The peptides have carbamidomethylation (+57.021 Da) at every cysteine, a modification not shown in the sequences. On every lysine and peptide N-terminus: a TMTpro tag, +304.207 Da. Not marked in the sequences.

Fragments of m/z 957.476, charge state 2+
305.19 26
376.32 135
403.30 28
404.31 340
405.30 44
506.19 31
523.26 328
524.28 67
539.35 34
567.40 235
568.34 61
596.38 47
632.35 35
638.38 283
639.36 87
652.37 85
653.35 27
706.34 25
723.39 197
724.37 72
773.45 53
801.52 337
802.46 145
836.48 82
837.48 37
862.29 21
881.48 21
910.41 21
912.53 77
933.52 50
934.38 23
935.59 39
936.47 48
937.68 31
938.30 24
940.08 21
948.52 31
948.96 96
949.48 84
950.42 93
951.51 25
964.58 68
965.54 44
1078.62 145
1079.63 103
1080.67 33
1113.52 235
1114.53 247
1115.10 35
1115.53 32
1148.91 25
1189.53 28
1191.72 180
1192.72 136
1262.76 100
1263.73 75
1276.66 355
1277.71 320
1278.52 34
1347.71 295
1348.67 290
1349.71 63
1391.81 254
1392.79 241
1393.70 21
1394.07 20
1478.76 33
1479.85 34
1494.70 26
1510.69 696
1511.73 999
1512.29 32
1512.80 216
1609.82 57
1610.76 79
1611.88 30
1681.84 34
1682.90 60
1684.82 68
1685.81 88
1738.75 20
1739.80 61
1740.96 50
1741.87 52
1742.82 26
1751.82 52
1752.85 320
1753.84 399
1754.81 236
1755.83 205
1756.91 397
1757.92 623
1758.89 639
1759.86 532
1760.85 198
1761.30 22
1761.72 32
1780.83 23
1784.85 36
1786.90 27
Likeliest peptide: VYAYYNLAESCTR (secure)
Chemical formula: C79[13C]7H129N19[15N]2O26S
Share of listed intensity explained: 50%
Bonds covered: 11 of 12
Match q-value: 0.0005
Precursor neutral mass: 1912.937 Da
Order not shown by the fragments: C11-T12
Identified fragments: 376.32 is a1; 404.31 is b1; 405.30 is b1 iso1; 506.19 is y4-NH3; 523.26 is y4; 524.28 is y4 iso1; 539.35 is a2; 567.40 is b2; 568.34 is b2 iso1; 638.38 is b3; 639.36 is b3 iso1; 652.37 is y5; 653.35 is y5 iso1; 706.34 is y6-NH3; 723.39 is y6; 724.37 is y6 iso1; 773.45 is a4; 801.52 is b4; 802.46 is b4 iso1; 836.48 is y7; 837.48 is y7 iso1; 933.52 is y8-NH3; 934.38 is y8-NH3 iso1; 936.47 is a5; 948.52 is prec-H2O^2; 950.42 is y8; 951.51 is y8 iso1; 964.58 is b5; 965.54 is b5 iso1; 1078.62 is b6; 1079.63 is b6 iso1; 1113.52 is y9; 1191.72 is b7; 1192.72 is b7 iso1; 1262.76 is b8; 1263.73 is b8 iso1; 1276.66 is y10; 1277.71 is y10 iso1; 1347.71 is y11; 1348.67 is y11 iso1; 1391.81 is b9; 1392.79 is b9 iso1; 1478.76 is b10; 1479.85 is b10 iso1; 1510.69 is y12; 1739.80 is b12; 1740.96 is b12 iso1

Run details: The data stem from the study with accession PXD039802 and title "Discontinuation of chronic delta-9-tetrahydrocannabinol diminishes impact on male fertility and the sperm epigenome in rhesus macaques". The sample derives from Macaca mulatta. Sample conditions: run type: fraction series; material: seminal fluid; mixed conditions: pre-THC, moderate THC, heavy THC and post-discontinuation samples plus pooled reference. Proteins were proteolysed with trypsin. Acquired on Orbitrap Fusion. Fragments were measured at unit resolution, so match them within 0.5 m/z.